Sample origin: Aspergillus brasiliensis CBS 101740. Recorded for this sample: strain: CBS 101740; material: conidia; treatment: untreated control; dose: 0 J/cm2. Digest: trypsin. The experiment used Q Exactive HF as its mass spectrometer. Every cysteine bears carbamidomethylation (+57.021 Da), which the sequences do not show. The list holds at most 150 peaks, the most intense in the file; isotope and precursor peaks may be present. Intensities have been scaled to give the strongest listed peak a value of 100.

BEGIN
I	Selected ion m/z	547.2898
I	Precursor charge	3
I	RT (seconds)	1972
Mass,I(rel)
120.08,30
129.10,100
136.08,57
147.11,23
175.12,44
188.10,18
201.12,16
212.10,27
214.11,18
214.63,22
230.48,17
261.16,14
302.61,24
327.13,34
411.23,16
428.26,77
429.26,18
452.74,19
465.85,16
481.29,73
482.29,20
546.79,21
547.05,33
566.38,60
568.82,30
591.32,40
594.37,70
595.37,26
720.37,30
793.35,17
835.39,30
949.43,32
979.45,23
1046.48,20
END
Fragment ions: 175.12 = y(1) +R; 428.26 = y(4) +PGV; 214.63 = y(4)++; 591.32 = y(5) +Y; 720.37 = y(6) +E; 835.39 = y(7) +D; 949.43 = y(8) +N; 1046.48 = y(9) +P; 481.29 = b(5); 594.37 = b(6) +L; 411.23 = y(4)-NH3; 566.38 = a(6); 212.10 = internal-PN; 327.13 = internal-PND; 136.08 = imm(Y); 482.29 = b(5) iso1; 595.37 = b(6) iso1
Candidates: {"GRPAVLPNDEYPGVR": 0.99}
Elemental formula: C72H114N22O22
Precursor error: -0.1 ppm
Explained intensity: 61%
Cleavages seen: 8 of 14
Organism: Aspergillus brasiliensis